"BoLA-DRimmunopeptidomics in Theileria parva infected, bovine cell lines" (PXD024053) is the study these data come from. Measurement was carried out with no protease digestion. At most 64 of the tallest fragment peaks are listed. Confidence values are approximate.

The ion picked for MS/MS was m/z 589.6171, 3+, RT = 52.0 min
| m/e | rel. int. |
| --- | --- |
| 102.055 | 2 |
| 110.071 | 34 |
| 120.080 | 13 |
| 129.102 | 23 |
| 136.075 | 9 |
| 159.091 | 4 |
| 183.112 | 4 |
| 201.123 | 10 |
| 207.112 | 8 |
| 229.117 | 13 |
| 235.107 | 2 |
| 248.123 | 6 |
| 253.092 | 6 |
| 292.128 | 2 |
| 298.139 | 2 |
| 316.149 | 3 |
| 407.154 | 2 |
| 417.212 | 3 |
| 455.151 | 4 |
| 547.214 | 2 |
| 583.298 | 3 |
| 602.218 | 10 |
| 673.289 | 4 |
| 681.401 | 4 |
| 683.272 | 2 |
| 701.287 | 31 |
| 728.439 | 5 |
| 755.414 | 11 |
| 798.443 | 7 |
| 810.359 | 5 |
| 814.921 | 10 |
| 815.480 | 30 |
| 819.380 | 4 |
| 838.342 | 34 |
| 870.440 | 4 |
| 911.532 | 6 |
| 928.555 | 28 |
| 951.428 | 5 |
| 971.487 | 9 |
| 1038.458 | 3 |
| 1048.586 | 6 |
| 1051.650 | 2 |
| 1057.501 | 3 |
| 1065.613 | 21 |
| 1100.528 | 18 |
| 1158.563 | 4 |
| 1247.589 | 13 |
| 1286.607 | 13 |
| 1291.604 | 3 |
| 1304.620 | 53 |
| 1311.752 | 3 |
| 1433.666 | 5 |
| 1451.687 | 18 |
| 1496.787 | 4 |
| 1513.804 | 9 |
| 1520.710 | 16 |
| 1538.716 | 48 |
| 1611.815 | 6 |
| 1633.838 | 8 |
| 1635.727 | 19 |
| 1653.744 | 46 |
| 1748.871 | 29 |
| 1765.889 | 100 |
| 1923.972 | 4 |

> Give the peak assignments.
102.055 -> Imm-E, 110.071 -> Imm-H, 120.080 -> Imm-F, 201.123 -> a2, 229.117 -> b2, 235.107 -> y4-NH3++, 248.123 -> y2, 292.128 -> internal SFG, 298.139 -> b3-H2O, 316.149 -> b3, 407.154 -> internal DSFG, 755.414 -> y6, 870.440 -> y7, 971.487 -> y8, 1100.528 -> y9, 1247.589 -> y10, 1286.607 -> y11-H2O, 1304.620 -> y11, 1433.666 -> y12-H2O, 1451.687 -> y12, 1520.710 -> y13-H2O, 1538.716 -> y13, 1635.727 -> y14-H2O, 1653.744 -> y14

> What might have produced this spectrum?
IDSFGFETDLRTHTQ
Est. probability: 0.99

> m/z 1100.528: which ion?
The peak at m/z 1100.528 is the ion y9, which here means the last 9 residues (ETDLRTHTQ), charge 1+.

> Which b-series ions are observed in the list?
b2 and b3.